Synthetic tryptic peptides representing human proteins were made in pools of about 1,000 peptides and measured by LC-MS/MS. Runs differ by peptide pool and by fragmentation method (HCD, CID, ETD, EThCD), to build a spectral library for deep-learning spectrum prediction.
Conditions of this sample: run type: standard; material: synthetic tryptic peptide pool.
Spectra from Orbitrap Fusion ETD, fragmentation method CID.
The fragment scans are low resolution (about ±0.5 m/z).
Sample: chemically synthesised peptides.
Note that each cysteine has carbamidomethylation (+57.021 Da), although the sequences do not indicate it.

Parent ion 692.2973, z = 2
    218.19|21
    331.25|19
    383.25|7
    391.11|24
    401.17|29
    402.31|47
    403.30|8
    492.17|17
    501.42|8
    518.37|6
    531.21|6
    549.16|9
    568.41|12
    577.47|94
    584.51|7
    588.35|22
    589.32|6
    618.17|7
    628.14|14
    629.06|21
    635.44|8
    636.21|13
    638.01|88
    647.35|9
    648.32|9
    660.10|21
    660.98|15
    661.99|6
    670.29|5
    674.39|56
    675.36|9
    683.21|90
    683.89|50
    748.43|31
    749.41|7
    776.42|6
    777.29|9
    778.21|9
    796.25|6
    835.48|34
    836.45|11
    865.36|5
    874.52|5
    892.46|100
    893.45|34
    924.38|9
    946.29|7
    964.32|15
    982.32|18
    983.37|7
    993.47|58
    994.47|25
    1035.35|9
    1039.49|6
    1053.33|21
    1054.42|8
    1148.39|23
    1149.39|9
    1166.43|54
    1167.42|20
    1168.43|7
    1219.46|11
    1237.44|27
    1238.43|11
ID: DDCTGSCSVALAK, probability 99%
Elemental formula: C53H90N16O23S2
Matched intensity: 70%
Bond coverage: 11 of 12
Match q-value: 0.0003
Order not fixed by the main ion series: none
Peak assignments: 892.46 -> y9; 577.47 -> y11 2+; 683.21 -> precursor-H2O 2+; 993.47 -> y10; 1166.43 -> b11; 402.31 -> y4; 835.48 -> y8; 893.45 -> y9 isotope; 748.43 -> y7; 1237.44 -> b12; 994.47 -> y10 isotope; 391.11 -> b3; 1148.39 -> b11-H2O; 588.35 -> y6; 218.19 -> y2; 1053.33 -> b10; 1167.42 -> b11 isotope; 331.25 -> y3; 982.32 -> b9; 492.17 -> b4; 964.32 -> b9-H2O; 636.21 -> b6; 568.41 -> y11-H2O 2+; 1238.43 -> b12 isotope; 1219.46 -> b12-H2O; 836.45 -> y8 isotope; 1035.35 -> b10-H2O; 549.16 -> b5; 778.21 -> b7-H2O; 1149.39 -> b11-H2O isotope; 1054.42 -> b10 isotope; 501.42 -> y5; 403.30 -> y4 isotope; 983.37 -> b9 isotope; 749.41 -> y7 isotope; 618.17 -> b6-H2O; 589.32 -> y6 isotope; 531.21 -> b5-H2O; 796.25 -> b7; 865.36 -> b8-H2O; 874.52 -> y9-H2O